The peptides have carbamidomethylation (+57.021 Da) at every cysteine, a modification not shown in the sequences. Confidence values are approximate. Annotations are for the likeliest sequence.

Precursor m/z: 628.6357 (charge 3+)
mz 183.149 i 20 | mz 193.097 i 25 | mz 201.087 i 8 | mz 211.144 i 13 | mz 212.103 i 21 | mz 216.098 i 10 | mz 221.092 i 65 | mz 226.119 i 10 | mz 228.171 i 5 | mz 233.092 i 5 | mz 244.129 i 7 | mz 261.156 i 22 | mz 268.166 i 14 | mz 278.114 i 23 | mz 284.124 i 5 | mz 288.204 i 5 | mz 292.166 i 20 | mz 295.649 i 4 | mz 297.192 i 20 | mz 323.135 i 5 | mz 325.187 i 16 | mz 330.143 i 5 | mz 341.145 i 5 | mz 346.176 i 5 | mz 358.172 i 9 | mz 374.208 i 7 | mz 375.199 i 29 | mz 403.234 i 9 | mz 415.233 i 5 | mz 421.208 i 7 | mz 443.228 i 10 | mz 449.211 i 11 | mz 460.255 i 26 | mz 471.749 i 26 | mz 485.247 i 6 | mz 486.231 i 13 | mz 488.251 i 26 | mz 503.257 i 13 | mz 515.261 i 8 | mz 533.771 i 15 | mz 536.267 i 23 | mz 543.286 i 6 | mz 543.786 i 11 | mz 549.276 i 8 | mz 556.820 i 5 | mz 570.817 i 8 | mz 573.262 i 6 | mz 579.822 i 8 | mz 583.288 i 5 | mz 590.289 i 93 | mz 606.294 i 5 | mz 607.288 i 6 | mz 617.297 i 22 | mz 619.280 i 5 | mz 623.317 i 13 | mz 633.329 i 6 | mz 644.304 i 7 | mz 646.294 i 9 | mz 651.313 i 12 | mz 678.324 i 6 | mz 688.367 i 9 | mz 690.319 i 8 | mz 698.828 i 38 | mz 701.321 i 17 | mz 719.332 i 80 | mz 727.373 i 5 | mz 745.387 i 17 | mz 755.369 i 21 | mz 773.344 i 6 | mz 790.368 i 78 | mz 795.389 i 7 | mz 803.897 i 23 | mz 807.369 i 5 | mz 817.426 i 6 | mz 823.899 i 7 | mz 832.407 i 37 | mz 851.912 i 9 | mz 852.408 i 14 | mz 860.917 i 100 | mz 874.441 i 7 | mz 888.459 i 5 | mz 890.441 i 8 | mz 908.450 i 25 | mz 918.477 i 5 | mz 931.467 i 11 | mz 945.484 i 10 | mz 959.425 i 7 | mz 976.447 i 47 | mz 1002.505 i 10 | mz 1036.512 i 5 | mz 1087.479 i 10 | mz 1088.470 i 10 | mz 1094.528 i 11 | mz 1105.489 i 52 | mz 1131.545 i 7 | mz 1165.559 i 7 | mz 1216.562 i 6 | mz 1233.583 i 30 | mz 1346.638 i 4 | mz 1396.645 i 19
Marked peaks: y2 = 261.16, y3 = 375.20, y4 = 503.26, y5 = 590.29, y5++ = 295.65, y6 = 719.33, y7 = 790.37, y8 = 976.45, y9 = 1105.49, y10 = 1233.58, y10++ = 617.30, y11 = 1396.65, y11++ = 698.83, y13++ = 803.90, y13+++ = 536.27, y14++ = 832.41, y15++ = 860.92, b2 = 221.09, b3 = 278.11, b5 = 488.25, b6 = 651.31, b8 = 908.45, b9 = 1094.53, b10 = 1165.56, b10++ = 583.29, y2-NH3 = 244.13, y3-NH3 = 358.17, y4-H2O = 485.25, y4-NH3 = 486.23, y5-NH3 = 573.26, y6-H2O = 701.32, y7-NH3 = 773.34, y8-NH3 = 959.43, y9-H2O = 1087.48, y9-NH3 = 1088.47, y10-NH3 = 1216.56, y11-NH3++ = 690.32, y13-NH3++ = 795.39, y14-NH3++ = 823.90, y15-H2O++ = 851.91, y15-NH3++ = 852.41, b8-H2O = 890.44, a2 = 193.10, a5 = 460.26, a6 = 623.32, PL-CO internal = 183.15, AE internal = 201.09, PL internal = 211.14, GGP internal = 212.10, SQ internal = 216.10, GPL internal = 268.17, YK internal = 292.17, GGPL internal = 325.19, SQN internal = 330.14, PLY internal = 374.21, YKE internal = 421.21, KEWA internal = 515.26, YKEW internal = 607.29, PLYKEW internal = 817.43
Call: YGGPLYKEWAESQNNK
Confidence in the match: almost certain, 99%
Could also be: -
Modified residues: none; Monoisotopic mass: 1882.8850 Da; Share of listed intensity explained: 78%; Cleavages seen: 13 of 15; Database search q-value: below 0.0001; Measured neutral mass: 1882.885 Da

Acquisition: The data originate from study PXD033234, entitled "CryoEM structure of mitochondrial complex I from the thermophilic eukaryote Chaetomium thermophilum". The sample was obtained from Thermochaetoides thermophila. Experimental condition: material: purified mitochondrial complex I. Proteins were proteolysed with trypsin. Fragmentation was carried out by HCD, with Orbitrap Fusion Lumos as the instrument.